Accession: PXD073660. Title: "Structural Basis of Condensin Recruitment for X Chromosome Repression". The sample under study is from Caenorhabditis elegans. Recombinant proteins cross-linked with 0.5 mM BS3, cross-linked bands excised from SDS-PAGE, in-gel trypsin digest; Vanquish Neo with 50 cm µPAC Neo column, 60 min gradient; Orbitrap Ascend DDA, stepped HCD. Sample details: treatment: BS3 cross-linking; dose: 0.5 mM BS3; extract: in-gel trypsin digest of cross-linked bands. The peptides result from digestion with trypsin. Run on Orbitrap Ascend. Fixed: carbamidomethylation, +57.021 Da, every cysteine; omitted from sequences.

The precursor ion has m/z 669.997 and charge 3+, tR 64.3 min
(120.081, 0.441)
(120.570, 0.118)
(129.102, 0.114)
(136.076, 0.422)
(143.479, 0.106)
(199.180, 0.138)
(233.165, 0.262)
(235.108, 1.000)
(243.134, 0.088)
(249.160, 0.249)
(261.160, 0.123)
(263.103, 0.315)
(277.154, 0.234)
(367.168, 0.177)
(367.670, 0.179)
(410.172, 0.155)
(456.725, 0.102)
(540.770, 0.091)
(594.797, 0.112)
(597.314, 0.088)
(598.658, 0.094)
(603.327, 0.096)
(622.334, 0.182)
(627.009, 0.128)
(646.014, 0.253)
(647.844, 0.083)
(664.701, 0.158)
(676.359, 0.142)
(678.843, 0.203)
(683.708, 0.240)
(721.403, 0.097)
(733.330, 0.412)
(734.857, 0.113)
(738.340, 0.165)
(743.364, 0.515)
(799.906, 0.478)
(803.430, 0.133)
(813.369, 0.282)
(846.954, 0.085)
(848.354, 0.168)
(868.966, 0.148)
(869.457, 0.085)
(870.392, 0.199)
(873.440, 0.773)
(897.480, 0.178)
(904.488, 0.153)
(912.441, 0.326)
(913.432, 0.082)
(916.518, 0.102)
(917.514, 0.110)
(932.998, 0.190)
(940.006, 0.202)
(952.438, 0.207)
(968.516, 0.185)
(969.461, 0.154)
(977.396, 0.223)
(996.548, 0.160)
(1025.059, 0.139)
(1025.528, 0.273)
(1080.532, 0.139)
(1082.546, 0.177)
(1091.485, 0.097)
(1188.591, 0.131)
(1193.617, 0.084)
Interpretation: DFFIEYLKDVNENYAK (confidence 99%)
PTMs: none | Matched intensity: 41% | From protein: Zinc finger protein sdc-3 (sdc-3, P34706) | Taxon: Caenorhabditis elegans | Precursor neutral mass: 2006.969 Da
Interpreted peaks: 120.08 (imm. F), 129.10 (y1-H2O), 136.08 (imm. Y), 235.11 (a2), 263.10 (b2), 410.17 (b3), 540.77 (y9^2+), 597.31 (y10^2+), 678.84 (y11^2+), 734.86 (y12-NH3^2+), 738.34 (y6), 743.36 (y12^2+), 799.91 (y13^2+), 873.44 (y14^2+), 952.44 (y8), 1080.53 (y9), 1193.62 (y10)
Likely interfering peptide: FLDTVVQLLEDPENM[Oxidation]AR/3 at m/z 669.33, with 261.16 (b2), 733.33 (y6), 803.43 (b7), 848.35 (y7), 916.52 (b8), 977.40 (y8)